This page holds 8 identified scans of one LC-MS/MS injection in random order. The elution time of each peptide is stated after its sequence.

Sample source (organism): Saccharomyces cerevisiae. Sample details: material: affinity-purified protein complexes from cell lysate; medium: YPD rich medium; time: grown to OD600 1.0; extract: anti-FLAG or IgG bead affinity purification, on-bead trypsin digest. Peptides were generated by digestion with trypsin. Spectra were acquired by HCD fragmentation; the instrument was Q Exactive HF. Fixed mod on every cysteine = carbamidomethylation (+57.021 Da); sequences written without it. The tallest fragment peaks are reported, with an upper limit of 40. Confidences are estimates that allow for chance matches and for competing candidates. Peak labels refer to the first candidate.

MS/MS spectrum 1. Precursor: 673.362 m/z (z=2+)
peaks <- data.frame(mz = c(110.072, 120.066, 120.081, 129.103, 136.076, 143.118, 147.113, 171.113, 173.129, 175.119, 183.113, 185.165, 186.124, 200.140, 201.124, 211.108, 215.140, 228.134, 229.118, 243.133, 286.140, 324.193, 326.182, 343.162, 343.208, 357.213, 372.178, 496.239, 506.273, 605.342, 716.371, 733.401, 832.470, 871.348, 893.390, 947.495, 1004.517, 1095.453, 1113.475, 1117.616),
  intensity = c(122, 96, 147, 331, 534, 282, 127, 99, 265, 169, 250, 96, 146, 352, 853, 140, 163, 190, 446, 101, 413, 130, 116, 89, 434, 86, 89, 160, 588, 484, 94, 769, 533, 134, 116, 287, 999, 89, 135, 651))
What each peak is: y1+ +R 175.12 | y3+ +PA 343.21 | y4+ +Y 506.27 | y5+ +V 605.34 | y6+ +Q 733.40 | y7+ +V 832.47 | y8+ +D 947.50 | y9+ +G 1004.52 | b2+ +EV 229.12 | y3-NH3+ 326.18 | y6-NH3+ 716.37 | b2-H2O+ 211.11 | b3-H2O+ 324.19 | b5-H2O+ 496.24 | a2+ 201.12 | LG-CO internal 143.12 | LG internal 171.11 | VQ-CO internal 200.14 | VQ internal 228.13 | LGD internal 286.14 | DVQ internal 343.16 | immonium Y 136.08
Best candidate: EVLGDVQVYPAR - very strong
Recorded at 24.8 min

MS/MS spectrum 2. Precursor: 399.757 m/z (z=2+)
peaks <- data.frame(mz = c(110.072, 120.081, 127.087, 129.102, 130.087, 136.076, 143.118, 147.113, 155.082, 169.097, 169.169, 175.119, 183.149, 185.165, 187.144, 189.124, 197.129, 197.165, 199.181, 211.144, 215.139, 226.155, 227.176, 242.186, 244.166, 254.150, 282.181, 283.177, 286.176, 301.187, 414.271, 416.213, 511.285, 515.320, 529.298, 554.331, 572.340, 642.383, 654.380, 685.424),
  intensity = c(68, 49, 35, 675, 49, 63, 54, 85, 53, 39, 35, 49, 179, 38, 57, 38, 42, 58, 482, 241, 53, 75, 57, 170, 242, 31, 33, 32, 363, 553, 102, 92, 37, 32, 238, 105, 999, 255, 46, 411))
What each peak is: y1+ +K 147.11 | y2+ +P 244.17 | y3+ +G 301.19 | y4+ +I 414.27 | y5+ +T 515.32 | y6+ +G 572.34 | y7+ +I 685.42 | b2+ +II 227.18 | y1-H2O+ 129.10 | y1-NH3+ 130.09 | y2-H2O+ 226.16 | y3-H2O+ 283.18 | y6-H2O+ 554.33 | a2+ 199.18 | GP-CO internal 127.09 | GP internal 155.08 | TI-CO internal 187.14 | TI-H2O internal 197.13 | TI internal 215.14
Best candidate: IIGTIGPK - very strong
Recorded at 10.5 min

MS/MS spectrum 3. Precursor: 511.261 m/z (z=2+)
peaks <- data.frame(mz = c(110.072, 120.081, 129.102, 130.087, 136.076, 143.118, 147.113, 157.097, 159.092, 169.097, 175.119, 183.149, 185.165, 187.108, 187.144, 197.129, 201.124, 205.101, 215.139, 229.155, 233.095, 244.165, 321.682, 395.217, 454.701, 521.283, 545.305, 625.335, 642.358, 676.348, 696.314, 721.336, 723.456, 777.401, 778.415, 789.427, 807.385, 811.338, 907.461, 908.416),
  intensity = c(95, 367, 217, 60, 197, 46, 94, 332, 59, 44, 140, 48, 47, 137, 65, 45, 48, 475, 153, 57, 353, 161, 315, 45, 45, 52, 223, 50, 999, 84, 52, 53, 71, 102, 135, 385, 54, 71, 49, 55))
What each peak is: y1+ +R 175.12 | y5+ 545.31 | y6+ +P 642.36 | y6++ 321.68 | y7+ +F 789.43 | y7++ 395.22 | b2+ +TM 233.10 | y6-NH3+ 625.34 | a2+ 205.10 | immonium F 120.08
Best candidate: TMFPGIAER - very strong
Recorded at 22.0 min

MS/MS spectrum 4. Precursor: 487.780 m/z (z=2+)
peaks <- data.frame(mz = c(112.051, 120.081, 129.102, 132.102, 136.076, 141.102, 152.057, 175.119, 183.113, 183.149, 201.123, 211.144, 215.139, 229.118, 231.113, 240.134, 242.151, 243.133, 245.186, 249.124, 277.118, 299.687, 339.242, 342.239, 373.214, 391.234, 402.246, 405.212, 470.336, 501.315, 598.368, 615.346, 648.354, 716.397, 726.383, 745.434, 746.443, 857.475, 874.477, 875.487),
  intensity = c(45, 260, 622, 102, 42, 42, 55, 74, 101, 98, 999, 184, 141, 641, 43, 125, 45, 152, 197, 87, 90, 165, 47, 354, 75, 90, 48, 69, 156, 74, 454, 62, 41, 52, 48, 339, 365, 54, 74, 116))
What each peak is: y1+ +L 132.10 | y2+ +L 245.19 | y3+ +P 342.24 | y4+ +K 470.34 | y6+ +FE 746.44 | y7+ +E 875.49 | b2+ +VE 229.12 | y7-H2O+ 857.48 | a2+ 201.12 | PL-CO internal 183.15 | PL internal 211.14 | EF-CO internal 249.12 | EF internal 277.12 | KPL internal 339.24 | FEK internal 405.21 | immonium F 120.08
Best candidate: VEFEKPLL - very strong
Recorded at 25.8 min

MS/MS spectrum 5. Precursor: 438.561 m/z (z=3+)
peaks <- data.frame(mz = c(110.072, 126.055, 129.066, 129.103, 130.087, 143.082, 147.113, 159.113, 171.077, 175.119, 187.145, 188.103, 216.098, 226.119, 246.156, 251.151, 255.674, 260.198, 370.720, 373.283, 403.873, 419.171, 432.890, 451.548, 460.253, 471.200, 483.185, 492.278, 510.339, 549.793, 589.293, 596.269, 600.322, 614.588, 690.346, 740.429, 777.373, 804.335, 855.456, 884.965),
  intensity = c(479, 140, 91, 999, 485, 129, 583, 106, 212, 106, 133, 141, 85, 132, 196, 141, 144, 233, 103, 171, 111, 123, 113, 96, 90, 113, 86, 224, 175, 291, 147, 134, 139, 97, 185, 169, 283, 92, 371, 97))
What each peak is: y1+ +K 147.11 | y2+ +I 260.20 | y3+ +L 373.28 | y3++ 187.15 | y4+ +H 510.34 | y4++ 255.67 | y6+ +TE 740.43 | y6++ 370.72 | y7+ +D 855.46 | y8++ +K 492.28 | y9++ +D 549.79 | y10++ +T 600.32 | b2+ +NT 216.10 | b7+ 804.34 | b8++ +H 471.20 | y1-H2O+ 129.10 | y1-NH3+ 130.09 | a2+ 188.10 | parent-NH3+++ 432.89 | HL internal 251.15 | DTEH internal 483.19 | immonium H 110.07
Best candidate: NTDKDTEHLIK - very strong
Recorded at 6.7 min

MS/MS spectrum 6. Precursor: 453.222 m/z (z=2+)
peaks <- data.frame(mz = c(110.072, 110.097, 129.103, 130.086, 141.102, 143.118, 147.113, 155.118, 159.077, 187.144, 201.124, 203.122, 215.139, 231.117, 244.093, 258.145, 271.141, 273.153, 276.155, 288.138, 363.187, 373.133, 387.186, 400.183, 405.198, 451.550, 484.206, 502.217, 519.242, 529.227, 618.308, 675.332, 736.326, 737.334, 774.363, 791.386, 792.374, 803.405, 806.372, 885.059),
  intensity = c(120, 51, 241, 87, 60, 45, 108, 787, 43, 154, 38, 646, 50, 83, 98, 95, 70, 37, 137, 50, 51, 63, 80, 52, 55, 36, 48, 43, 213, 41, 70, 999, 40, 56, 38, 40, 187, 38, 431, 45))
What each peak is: y1+ +K 147.11 | y2+ +E 276.16 | y3+ +E 405.20 | y4+ +N 519.24 | y5+ +V 618.31 | y6+ +G 675.33 | y7+ +M 806.37 | b2+ +VM 231.12 | b3+ +G 288.14 | y1-H2O+ 129.10 | y1-NH3+ 130.09 | y2-H2O+ 258.15 | y3-H2O+ 387.19 | y4-NH3+ 502.22 | a2+ 203.12 | NE internal 244.09 | GVN internal 271.14 | NEE internal 373.13 | GVNE internal 400.18
Best candidate: VMGVNEEK - very strong
Recorded at 7.4 min

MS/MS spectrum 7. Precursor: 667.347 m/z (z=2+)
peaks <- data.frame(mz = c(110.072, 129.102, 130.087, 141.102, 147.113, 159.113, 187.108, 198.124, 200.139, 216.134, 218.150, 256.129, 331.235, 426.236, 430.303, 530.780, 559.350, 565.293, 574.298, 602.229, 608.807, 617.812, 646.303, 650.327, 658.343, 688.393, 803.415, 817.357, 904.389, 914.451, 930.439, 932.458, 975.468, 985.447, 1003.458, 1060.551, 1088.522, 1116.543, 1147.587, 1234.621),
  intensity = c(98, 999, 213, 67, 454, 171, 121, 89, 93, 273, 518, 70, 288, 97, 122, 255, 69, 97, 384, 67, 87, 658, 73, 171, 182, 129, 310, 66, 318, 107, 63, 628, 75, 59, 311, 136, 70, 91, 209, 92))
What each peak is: y1+ +K 147.11 | y2+ +A 218.15 | y3+ +L 331.24 | y4+ +V 430.30 | y5+ +E 559.35 | y6+ +E 688.39 | y7+ +D 803.42 | y8+ +E 932.46 | y9+ +K 1060.55 | y9++ 530.78 | y10+ +S 1147.59 | y10++ 574.30 | y11+ +S 1234.62 | y11++ 617.81 | b2+ +VS 187.11 | b6+ 646.30 | b8+ +EE 904.39 | b9+ +V 1003.46 | b10+ +L 1116.54 | y1-H2O+ 129.10 | y1-NH3+ 130.09 | y2-H2O+ 200.14 | y8-H2O+ 914.45 | y10-H2O++ 565.29 | y11-H2O++ 608.81 | b3-H2O+ 256.13 | b9-H2O+ 985.45 | a2+ 159.11 | a9+ 975.47 | parent-H2O++ 658.34 | SK-H2O internal 198.12 | SK internal 216.13
Best candidate: VSSKEDEEVLAK - very strong
Recorded at 7.3 min

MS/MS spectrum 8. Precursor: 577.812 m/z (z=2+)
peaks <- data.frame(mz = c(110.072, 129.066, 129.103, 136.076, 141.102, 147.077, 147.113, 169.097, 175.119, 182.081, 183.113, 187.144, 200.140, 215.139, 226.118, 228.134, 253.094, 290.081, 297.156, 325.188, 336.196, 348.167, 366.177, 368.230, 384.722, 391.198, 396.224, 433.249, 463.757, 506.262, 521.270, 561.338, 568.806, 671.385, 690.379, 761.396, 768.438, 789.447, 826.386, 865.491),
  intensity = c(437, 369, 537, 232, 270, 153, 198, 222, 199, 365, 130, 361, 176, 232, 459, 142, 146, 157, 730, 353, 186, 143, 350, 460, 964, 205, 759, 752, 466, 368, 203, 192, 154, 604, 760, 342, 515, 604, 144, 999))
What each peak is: y1+ +R 175.12 | y5+ 561.34 | y6+ +E 690.38 | y7+ +V 789.45 | y8++ +H 463.76 | y9++ +D 521.27 | b3+ +IDH 366.18 | parent-H2O++ 568.81 | immonium H 110.07
Best candidate: IDHVETTLAR - very strong
Recorded at 8.9 min